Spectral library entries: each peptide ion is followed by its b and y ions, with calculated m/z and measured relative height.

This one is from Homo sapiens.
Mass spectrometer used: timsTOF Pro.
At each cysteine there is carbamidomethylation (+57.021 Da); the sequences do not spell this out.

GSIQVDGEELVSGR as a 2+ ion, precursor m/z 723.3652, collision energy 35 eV
258.145:66 b3+
319.172:32 y3+
386.203:51 b4+
418.241:100 y4+
485.272:49 b5+
531.325:31 y5+
600.299:58 b6+
657.320:32 b7+
660.367:54 y6+
786.363:46 b8+
789.410:55 y7+
846.432:44 y8+
915.405:55 b9+
961.458:73 y9+
1060.527:83 y10+
1127.558:56 b11+
1188.585:57 y11+

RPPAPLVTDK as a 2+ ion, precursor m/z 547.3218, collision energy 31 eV
254.161:47 b2+
262.140:46 y2+
363.187:30 y3+
422.251:100 b4+
462.256:5 y4+
632.388:68 b6+
672.393:59 y6+
731.456:64 b7+
743.430:29 y7+
832.504:80 b8+
840.483:59 y8+
937.535:40 y9+
947.531:42 b9+

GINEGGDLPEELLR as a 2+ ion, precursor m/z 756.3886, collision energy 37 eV
414.198:77 b4+
471.220:25 b5+
530.330:69 y4+
659.372:19 y5+
756.425:77 y6+
869.509:63 y7+
984.536:56 y8+
1041.557:23 y9+
1098.579:100 y10+
1227.622:50 y11+

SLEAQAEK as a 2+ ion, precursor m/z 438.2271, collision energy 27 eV
276.155:49 y2+
347.193:57 y3+
475.251:20 y4+
529.262:43 b5+
546.288:84 y5+
675.331:100 y6+
788.415:35 y7+

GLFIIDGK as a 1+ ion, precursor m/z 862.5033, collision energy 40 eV
318.181:93 b3+
319.161:84 y3+
431.265:100 b4+
432.245:89 y4+
544.349:58 b5+
692.398:76 y6+
716.398:96 b7+
805.482:34 y7+

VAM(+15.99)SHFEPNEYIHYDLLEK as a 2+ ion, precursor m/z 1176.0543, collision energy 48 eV
405.180:55 b4+
502.324:100 y4+
617.350:78 y5+
689.308:45 b6+
780.414:51 y6+
818.350:24 b7+
917.473:67 y7+
1158.488:61 b10+
1193.620:34 y9+
1662.801:63 y13+

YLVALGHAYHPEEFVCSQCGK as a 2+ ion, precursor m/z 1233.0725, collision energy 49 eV
560.344:54 b5+
579.255:100 y5+
754.425:35 b7+
825.462:67 b8+
1125.584:34 b10+
1340.561:45 y11+

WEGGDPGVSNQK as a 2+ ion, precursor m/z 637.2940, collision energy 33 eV
316.129:100 b2+
373.151:41 b3+
632.336:93 y6+
729.389:62 y7+
844.416:27 y8+
958.459:53 y10+